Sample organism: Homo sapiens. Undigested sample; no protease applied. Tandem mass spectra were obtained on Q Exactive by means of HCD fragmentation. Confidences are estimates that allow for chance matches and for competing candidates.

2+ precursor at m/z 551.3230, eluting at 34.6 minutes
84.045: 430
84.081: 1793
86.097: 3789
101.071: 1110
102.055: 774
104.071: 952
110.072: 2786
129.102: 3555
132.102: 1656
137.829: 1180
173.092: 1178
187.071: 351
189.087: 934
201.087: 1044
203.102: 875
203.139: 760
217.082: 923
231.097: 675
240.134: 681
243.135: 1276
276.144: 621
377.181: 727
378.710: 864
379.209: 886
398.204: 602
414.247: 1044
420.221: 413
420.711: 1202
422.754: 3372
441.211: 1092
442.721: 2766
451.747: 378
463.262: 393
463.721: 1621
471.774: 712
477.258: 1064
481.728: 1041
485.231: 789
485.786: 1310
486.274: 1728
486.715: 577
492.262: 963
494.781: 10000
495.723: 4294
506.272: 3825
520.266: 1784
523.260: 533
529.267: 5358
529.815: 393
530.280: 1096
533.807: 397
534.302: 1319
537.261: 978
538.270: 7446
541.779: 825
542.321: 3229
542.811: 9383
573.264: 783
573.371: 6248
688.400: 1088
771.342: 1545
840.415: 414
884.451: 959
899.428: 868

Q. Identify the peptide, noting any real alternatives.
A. KERDARTLL [99%]

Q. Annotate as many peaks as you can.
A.
Imm-E-H2O: 84.045
Imm-K-NH3: 84.081
Imm-L/I: 86.097
Imm-E: 102.055
y(1): 132.102
b(2)-H2O: 240.134
b(6)++: 378.710
b(3): 414.247
y(7)++: 422.754
b(8)-NH3++: 477.258
prec-H2O++: 542.321
prec-NH3++: 542.811
y(5): 573.371
y(6): 688.400

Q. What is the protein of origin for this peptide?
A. Nucleolin (NCL, P19338), residues 388 to 396.

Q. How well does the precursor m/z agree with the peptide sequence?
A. We calculate m/z 551.3224, so the error is +1.1 ppm.

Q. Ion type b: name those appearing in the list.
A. b3 and b6.

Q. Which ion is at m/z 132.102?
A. m/z 132.102: y(1), the last residue (L), charge 1+.